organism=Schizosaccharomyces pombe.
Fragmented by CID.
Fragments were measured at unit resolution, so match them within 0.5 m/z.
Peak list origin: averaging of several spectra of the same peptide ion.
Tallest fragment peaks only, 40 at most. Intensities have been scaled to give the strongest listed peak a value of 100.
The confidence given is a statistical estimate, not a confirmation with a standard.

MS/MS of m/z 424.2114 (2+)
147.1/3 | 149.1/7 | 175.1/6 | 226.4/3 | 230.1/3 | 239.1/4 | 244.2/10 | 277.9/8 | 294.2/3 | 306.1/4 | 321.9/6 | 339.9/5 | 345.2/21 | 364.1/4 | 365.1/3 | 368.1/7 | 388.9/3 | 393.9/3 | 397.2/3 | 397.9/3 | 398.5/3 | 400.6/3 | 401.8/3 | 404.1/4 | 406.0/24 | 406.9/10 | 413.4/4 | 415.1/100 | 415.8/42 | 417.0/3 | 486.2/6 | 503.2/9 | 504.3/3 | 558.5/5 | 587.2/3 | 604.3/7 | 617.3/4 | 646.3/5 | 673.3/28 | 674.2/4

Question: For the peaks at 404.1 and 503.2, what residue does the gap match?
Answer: gap=99.1; residue=valine (V); residue mass=99.1

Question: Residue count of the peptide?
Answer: The peptide has 8 residues.

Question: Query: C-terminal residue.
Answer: K (lysine).

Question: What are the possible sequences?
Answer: SSDNVTPK [99%]

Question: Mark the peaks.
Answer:
415.1	parent-H2O^2
673.3	y6
345.2	y3
244.2	y2
503.2	b5
604.3	b6
175.1	b2
486.2	b5-NH3
674.2	y6 isotope
404.1	b4
587.2	b6-NH3
504.3	b5 isotope